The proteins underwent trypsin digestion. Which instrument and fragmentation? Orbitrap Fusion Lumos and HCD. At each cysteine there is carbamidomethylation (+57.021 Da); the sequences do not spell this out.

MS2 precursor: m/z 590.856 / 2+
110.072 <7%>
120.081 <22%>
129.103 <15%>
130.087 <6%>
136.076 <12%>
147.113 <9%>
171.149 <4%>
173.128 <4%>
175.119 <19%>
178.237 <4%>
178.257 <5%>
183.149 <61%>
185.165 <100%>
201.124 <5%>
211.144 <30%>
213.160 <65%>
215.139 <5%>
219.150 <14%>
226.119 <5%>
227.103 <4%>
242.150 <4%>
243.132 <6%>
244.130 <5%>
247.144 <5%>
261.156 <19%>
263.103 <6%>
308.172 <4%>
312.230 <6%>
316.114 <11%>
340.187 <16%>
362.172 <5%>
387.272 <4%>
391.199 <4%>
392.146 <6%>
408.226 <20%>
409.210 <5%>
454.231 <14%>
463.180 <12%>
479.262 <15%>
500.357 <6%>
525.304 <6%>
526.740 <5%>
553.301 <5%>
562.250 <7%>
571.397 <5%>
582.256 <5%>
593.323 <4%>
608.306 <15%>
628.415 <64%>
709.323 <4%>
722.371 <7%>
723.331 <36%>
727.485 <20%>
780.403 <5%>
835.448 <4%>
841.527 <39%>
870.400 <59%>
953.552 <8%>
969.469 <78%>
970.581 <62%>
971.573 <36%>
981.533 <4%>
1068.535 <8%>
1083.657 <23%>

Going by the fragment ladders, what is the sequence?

Precursor m/z = 590.856, charge = 2+, neutral mass = 1179.697 Da.

y ions: C-terminus first, starting mass water plus a proton (19.018):
y1 175.119: +156.101 = R
y3 387.272: +212.153 = tentatively L/I + V, order unknown
y4 500.357: +113.085 = L/I
y5 571.397: +71.040 = A
y6 628.415: +57.018 = G
y7 727.485: +99.070 = V
y8 841.527: +114.042 = N
y10 1083.657: +242.130 = tentatively E + L/I, or K + N, order unknown
Remainder from the last y ion to MH+: 97.05 = P

b series, N-terminal end first, starting from the mass of a proton (1.007):
b2 211.144: +210.137 = tentatively L/I + P, order unknown
b3 340.187: +129.043 = E
b4 454.231: +114.044 = N
b5 553.301: +99.070 = V

From b 211.144, y 1083.657 and the neutral mass: 113.09 = L/I

That gives PLENVGAL<gap 212.153>R; these steps do not settle the rest. Read L as L or I.

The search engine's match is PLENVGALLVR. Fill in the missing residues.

Gap 212.153 -> LV (212.152)
Calculated mass 1179.698 Da; observed 1179.697 Da.

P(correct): 99%
Fragment ions: y1 175.12, a2 183.15, b2 211.14, internal GAL 242.15, b3 340.19, y3 387.27, b4 454.23, y4 500.36, a5 525.30, b5 553.30, y5 571.40, y6 628.42, y7 727.49, y8 841.53, y9-NH3 953.55, y10 1083.66